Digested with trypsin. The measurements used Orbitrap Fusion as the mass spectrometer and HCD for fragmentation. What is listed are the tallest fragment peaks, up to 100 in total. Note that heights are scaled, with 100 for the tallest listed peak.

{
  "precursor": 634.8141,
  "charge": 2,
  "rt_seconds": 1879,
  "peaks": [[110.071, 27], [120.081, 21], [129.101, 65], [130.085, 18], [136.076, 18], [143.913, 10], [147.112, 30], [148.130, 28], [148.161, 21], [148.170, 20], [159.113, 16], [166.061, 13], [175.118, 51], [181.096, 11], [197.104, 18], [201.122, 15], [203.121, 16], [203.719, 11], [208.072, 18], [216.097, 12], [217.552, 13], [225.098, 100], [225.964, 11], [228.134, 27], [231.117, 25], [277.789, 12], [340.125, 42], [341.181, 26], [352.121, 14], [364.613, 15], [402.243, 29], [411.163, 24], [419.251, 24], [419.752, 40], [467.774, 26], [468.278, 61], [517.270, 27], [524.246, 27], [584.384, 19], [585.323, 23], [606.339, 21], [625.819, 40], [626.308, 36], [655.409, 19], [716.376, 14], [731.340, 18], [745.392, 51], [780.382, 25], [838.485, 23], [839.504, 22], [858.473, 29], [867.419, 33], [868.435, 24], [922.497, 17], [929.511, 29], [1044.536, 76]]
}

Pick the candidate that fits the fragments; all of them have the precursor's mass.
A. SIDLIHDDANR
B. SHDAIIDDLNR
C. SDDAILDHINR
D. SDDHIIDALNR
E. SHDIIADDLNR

B
The b and y ion matches total 2 for A, 11 for B, 2 for C, 2 for D and 7 for E.

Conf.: 0.99
Peak assignments: {"110.071": "Imm-H", "175.118": "y1", "197.104": "a2", "225.098": "b2", "228.134": "internal LN", "340.125": "b3", "402.243": "y3", "411.163": "b4", "517.270": "y4", "524.246": "b5", "625.819": "p-18(2+)", "626.308": "p-17(2+)", "745.392": "y6", "858.473": "y7", "929.511": "y8", "1044.536": "y9"}